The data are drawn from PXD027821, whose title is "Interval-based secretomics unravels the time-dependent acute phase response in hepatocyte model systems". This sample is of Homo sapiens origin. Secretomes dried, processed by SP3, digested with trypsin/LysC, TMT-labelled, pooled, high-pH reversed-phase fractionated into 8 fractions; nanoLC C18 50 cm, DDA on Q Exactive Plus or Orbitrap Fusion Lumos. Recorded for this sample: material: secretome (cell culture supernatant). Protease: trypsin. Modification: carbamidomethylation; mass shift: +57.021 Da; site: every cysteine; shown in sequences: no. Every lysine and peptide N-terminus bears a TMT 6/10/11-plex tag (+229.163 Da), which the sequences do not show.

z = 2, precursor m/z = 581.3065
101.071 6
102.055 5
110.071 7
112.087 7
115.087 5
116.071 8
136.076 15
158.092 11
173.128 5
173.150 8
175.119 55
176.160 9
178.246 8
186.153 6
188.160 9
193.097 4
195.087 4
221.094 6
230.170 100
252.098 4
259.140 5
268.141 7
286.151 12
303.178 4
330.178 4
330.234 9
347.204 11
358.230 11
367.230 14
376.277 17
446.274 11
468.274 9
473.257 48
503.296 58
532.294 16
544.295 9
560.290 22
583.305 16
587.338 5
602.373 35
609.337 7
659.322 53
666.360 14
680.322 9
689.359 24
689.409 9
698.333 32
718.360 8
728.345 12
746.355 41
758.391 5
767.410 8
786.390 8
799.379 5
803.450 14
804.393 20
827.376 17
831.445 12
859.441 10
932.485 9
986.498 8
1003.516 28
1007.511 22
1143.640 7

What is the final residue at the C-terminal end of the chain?
It is arginine (R).

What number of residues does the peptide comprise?
8 residues.

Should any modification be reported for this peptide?
Negative.

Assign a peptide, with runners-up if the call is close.
QDADSLQR
P(correct): 99%
Not ruled out: nothing close

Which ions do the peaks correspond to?
imm. Q (101.071), imm. R-NH3 (112.087), y1-NH3 (158.092), y1 (175.119), intact tag (230.170), y2-NH3 (286.151), y2 (303.178), a1 (330.234), b1 (358.230), b2 (473.257), y4 (503.296), b3 (544.295), b4 (659.322), y6 (689.359), a5 (718.360), b5-H2O (728.345), b5 (746.355), y7 (804.393), a6 (831.445), b6 (859.441)

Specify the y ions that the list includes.
y1, y2, y4, y6 and y7.

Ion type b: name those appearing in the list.
b1, b2, b3, b4, b5 and b6.

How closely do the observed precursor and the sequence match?
The error is -0.4 ppm, given a calculated m/z of 581.3067.